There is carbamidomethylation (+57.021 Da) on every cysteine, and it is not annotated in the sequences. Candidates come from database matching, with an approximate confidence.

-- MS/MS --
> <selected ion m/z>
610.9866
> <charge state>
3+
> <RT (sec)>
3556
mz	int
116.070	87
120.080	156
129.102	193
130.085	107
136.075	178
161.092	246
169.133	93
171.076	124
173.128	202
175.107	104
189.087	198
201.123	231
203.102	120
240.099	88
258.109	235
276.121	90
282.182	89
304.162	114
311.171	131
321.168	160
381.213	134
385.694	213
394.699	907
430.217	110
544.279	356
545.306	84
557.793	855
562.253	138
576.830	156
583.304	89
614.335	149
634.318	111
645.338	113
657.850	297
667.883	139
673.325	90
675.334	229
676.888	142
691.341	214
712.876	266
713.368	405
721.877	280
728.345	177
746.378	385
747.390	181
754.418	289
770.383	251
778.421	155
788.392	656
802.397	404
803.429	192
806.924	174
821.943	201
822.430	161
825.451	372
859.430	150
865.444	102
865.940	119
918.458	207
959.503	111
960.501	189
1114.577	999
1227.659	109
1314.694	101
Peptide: TSSIQSLPVDKLEEER
Confidence: 99%
PTMs: none
Elemental formula: C77H131N21O30
Calculated mass: 1829.9371 Da
Explained intensity: 43%
Cleavages seen: 11 of 15
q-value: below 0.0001
Protein's organism: Toxoplasma gondii
Neutral mass: 1829.938 Da
Interpreted peaks:
mz,ion
161.09,a2
171.08,b2-H2O
173.13,internal-SI-CO
189.09,b2
201.12,internal-SI
258.11,b3-H2O
276.12,b3
304.16,y2
557.79,y9²⁺
562.25,y4
614.34,y10²⁺
657.85,y11²⁺
675.33,y5
712.88,y12-H2O²⁺
713.37,y12-NH3²⁺
721.88,y12²⁺
778.42,y13²⁺
803.43,y6
821.94,y14²⁺
918.46,y7
1114.58,y9
1227.66,y10
1314.69,y11

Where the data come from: The sample derives from Toxoplasma gondii ME49. The sample: strain: ME49; extract: in-gel tryptic digest. Digestion was done with trypsin. The instrument used was Orbitrap Eclipse.